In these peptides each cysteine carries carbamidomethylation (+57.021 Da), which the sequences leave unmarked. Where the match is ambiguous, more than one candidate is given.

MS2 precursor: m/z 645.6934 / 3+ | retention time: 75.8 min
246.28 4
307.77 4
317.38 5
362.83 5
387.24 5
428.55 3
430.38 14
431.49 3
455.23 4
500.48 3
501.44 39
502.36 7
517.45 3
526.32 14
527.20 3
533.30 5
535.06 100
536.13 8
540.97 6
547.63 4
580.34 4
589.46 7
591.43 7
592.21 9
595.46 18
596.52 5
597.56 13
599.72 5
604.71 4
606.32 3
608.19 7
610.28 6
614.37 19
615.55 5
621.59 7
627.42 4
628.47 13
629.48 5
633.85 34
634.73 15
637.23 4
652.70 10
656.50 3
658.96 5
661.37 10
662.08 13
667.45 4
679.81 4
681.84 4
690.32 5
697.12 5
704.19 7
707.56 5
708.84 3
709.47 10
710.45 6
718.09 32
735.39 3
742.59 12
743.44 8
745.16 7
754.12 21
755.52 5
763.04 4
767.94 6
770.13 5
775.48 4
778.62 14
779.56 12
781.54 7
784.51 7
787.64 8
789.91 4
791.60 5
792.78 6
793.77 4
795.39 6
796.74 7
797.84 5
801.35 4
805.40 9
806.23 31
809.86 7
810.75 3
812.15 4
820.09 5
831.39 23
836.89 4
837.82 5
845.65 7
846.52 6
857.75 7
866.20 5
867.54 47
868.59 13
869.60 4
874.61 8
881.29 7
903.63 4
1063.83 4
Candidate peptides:
1. IGLDHFALPNDQLALAAR - very likely, 90%
Chemical formula: C87H139N25O25 | Theoretical neutral mass: 1934.0374 Da | Error: +10.8 ppm | Explained intensity: 37% | Cleavages seen: 7 of 17 | Protein match: Coproporphyrinogen-III oxidase (GGE66_006818, A0A7W9ZZQ0) | Residues: 281-298 | Protein's organism: Rhizobium leguminosarum
Peak assignments: y2 246.28, y3 317.38, y4 430.38, y4 isotope 431.49, y5 501.44, y5 isotope 502.36, y10++ 535.06, b11++ 597.56, y6 614.37, y6 isotope 615.55, b12-H2O++ 652.70, b12++ 661.37, b13++ 718.09, y7 742.59, y7 isotope 743.44, b8 867.54, b8 isotope 868.59

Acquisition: The sample: material: root nodule bacteroids. Protease: trypsin. Mass spectrometer: LTQ Orbitrap. Fragmentation method: CID. MS2 resolution: low (0.5 m/z tolerance).